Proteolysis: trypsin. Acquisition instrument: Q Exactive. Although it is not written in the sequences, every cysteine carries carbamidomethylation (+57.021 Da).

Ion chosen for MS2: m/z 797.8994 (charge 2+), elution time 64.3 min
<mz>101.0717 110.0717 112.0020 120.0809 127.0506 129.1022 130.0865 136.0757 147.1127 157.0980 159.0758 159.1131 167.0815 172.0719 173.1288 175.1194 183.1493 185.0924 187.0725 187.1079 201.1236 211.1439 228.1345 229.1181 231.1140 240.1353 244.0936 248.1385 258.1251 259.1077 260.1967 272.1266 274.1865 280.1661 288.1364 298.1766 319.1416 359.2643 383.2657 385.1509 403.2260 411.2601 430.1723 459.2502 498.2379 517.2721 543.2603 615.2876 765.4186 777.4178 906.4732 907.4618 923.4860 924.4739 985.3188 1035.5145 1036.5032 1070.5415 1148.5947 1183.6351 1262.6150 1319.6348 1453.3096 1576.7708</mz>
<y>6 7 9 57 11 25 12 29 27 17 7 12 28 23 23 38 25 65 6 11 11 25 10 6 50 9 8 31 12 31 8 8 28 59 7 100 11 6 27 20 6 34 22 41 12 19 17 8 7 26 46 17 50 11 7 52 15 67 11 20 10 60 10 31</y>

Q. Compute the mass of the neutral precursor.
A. 1593.784 Da, found by subtracting 1.00728 from the m/z and multiplying the difference by 2.

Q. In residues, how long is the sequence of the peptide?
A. Its length is 13 residues.

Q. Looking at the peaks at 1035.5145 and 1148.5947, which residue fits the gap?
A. Gap 113.0802: leucine or isoleucine (L/I), residue mass 113.0841.

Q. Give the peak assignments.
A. 175.1194 y1 +R | 274.1865 y2 +V | 403.2260 y3 +E | 517.2721 y4 +N | 777.4178 y6 +FI | 906.4732 y7 +E | 1035.5145 y8 +E | 1148.5947 y9 +L | 1262.6150 y10 +N | 1319.6348 y11 +G | 258.1251 b2-H2O | 259.1077 b2-NH3 | 430.1723 b4-NH3 | 543.2603 b5-NH3 | 101.0717 a1 | 248.1385 a2 | 319.1416 internal FGN | 120.0809 immonium F

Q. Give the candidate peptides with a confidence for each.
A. QFGNLEEFINEVR, probability 0.99
Probably co-isolated: IPSILFGTYNEVLK [z=2] - 147.1127 y1 | 211.1439 b2 | 260.1967 y2 | 298.1766 b3 | 359.2643 y3 | 411.2601 b4 | 923.4860 y8 | 1183.6351 y10